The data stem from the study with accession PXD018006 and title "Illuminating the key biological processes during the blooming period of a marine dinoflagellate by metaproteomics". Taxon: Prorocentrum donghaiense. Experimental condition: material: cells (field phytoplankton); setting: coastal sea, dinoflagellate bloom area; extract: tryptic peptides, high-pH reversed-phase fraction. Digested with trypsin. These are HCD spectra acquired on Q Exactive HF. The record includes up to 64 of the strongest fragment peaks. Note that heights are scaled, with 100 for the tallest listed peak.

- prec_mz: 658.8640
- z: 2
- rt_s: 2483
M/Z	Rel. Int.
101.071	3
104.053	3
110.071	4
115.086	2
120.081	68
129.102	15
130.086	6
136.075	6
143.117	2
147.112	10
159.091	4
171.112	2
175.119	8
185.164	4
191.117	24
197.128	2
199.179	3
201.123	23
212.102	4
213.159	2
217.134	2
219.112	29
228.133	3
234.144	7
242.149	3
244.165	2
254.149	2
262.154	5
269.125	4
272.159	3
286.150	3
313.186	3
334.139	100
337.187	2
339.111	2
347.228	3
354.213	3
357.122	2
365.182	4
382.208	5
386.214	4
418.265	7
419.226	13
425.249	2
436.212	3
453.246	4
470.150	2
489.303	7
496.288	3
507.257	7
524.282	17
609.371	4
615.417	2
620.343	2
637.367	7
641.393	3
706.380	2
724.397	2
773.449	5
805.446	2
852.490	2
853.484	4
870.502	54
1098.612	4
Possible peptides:
  FADIPNGLAAISK [50%]
  FADIPNGLAALSK [50%]
I/L variants: identical fragment masses.
Identified fragments (best match): 120.081: F immonium; 129.102: y1-H2O; 130.086: y1-NH3; 143.117: int(GL-CO); 147.112: y1; 171.112: int(GL); 191.117: a2; 201.123: int(IS); 212.102: int(PN); 219.112: b2; 234.144: y2; 242.149: int(GLA); 254.149: int(AIS-H2O); 269.125: int(PNG); 272.159: int(AIS); 313.186: int(GLAA); 334.139: b3; 347.228: y3; 382.208: int(IPNG); 418.265: y4; 453.246: int(PNGLA); 489.303: y5; 524.282: int(PNGLAA); 641.393: y7-H2O; 773.449: y8; 852.490: y9-H2O; 853.484: y9-NH3; 870.502: y9; 1098.612: y11